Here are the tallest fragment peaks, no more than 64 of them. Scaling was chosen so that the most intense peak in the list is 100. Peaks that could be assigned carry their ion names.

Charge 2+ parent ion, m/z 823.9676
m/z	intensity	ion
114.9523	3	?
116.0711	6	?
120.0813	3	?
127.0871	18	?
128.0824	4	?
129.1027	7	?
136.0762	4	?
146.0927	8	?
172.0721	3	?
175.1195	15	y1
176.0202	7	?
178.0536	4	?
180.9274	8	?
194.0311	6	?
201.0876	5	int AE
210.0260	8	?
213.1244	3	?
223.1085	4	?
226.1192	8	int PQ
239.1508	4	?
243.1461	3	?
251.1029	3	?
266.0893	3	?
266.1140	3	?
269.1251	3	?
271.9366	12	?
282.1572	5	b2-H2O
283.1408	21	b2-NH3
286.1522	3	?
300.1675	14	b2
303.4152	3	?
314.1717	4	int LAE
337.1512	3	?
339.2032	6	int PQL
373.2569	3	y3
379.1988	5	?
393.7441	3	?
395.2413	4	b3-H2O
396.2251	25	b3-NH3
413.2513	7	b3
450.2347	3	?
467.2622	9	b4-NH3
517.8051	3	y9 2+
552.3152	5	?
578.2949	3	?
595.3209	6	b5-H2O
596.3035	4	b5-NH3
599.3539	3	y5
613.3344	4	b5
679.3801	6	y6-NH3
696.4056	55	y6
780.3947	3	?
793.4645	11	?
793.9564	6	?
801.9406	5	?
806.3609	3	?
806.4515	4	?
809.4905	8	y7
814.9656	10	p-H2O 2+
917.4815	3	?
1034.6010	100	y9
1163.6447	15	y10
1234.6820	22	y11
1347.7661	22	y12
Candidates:
1. QK[Carbamyl]LAEPQLPPEVVR, 0.60
2. [Carbamyl]-QKLAEPQLPPEVVR, 0.30
The peaks do not settle the modification site.
Protein: Multidrug efflux system protein (acrB, A0A0S4KMK0)
Residues: 112-125
Protein's organism: Candidatus Nitrospira
Neutral mass: 1645.921 Da

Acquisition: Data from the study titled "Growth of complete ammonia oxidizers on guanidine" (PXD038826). The sample was obtained from Candidatus Nitrospira inopinata. Proteins were subjected to digestion with trypsin. The fragmentation method was HCD, and the measurements were made on Q Exactive HF.